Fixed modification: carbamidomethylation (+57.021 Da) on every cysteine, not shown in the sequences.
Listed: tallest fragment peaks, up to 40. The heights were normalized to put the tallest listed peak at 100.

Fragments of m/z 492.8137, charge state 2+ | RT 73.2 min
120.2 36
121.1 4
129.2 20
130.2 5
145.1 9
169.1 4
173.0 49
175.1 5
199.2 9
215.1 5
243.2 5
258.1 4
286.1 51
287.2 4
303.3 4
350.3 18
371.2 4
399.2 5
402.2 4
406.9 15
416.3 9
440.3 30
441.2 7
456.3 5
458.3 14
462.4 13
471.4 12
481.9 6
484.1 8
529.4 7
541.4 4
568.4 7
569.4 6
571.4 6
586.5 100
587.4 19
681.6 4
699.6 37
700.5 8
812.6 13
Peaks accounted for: y2+ at 303.3, y3+ at 416.3, y4+ at 529.4, y5+ at 586.5, y6+ at 699.6, y6++ at 350.3, y7+ at 812.6, y7++ at 406.9, b1+ at 173.0, b2+ at 286.1, b3+ at 399.2, b4+ at 456.3, y1-H2O+ at 129.2, y5-H2O+ at 568.4, y6-H2O+ at 681.6, a1+ at 145.1, a2+ at 258.1, a3+ at 371.2, a5+ at 541.4, y5+ isotope at 587.4, y6+ isotope at 700.5
Peptide: [Carbamyl]-ELIGLLRK
How sure: strong, 90%
Runners-up: none
Molecular formula: C44H81N13O12
Theoretical neutral mass: 983.6128 Da
Explained intensity: 68%
Backbone bonds with an ion: 6 of 7
Precursor neutral mass: 983.613 Da
Order not fixed by the main ion series: R7-K8

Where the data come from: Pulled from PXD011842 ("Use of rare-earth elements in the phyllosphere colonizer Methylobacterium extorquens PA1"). Organism(s): Methylorubrum extorquens PA1. Sample details: strain: PA1; material: bacterial cells. Proteins were proteolysed with trypsin. The instrument in this experiment was Orbitrap Fusion; ions were fragmented by HCD. MS2 resolution: low (0.5 m/z tolerance).